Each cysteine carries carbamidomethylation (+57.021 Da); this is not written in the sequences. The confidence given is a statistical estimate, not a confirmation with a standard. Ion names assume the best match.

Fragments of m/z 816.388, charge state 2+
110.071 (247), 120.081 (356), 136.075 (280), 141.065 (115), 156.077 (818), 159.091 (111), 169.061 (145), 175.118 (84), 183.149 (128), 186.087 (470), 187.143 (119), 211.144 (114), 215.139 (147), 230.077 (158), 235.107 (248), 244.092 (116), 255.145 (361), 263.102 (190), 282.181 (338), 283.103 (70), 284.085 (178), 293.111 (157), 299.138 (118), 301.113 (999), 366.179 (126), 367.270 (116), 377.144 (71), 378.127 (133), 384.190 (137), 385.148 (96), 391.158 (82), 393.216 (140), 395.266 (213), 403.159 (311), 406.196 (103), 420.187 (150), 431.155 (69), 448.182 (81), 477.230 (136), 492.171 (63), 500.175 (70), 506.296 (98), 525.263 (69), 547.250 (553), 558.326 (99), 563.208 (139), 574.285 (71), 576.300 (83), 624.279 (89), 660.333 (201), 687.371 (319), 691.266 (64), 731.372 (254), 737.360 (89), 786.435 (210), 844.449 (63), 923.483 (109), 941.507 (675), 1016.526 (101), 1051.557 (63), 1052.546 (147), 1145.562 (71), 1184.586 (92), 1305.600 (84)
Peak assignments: 110.07 = imm(H); 120.08 = imm(F); 136.08 = imm(Y); 156.08 = y1; 169.06 = b2-NH3; 183.15 = int. PI-CO; 186.09 = b2; 211.14 = int. PI; 230.08 = int. ND; 235.11 = int. DF-CO; 244.09 = int. DQ; 255.15 = y2; 263.10 = int. DF; 282.18 = int. PIA; 283.10 = b3-H2O; 284.09 = b3-NH3; 293.11 = int. YE; 301.11 = b3; 366.18 = y3-H2O; 377.14 = int. NDF; 378.13 = int. DFD; 384.19 = y3; 391.16 = int. FDQ; 395.27 = int. PIAI; 406.20 = int. IYE; 420.19 = a4; 431.16 = b4-NH3; 448.18 = b4; 477.23 = int. AIYE; 492.17 = int. NDFD; 547.25 = y4; 558.33 = int. PIAIY; 563.21 = b5; 660.33 = y5; 687.37 = int. PIAIYE; 691.27 = b6; 731.37 = y6; 844.45 = y7; 941.51 = y8; 1051.56 = y9-H2O; 1052.55 = y9-NH3; 1184.59 = y10
Putative peptide: ANDFDQPIAIYEVH (prob. 99%)
Molecular formula: C74H106N18O24; Calculated monoisotopic mass: 1630.7627 Da; Explained intensity: 79%; Bond coverage: 12 of 13; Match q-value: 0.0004; Measured neutral mass: 1630.761 Da; Residues the ladder does not order: A1-N2

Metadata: The digestion used trypsin. Tandem mass spectra were obtained on Q Exactive by means of HCD fragmentation.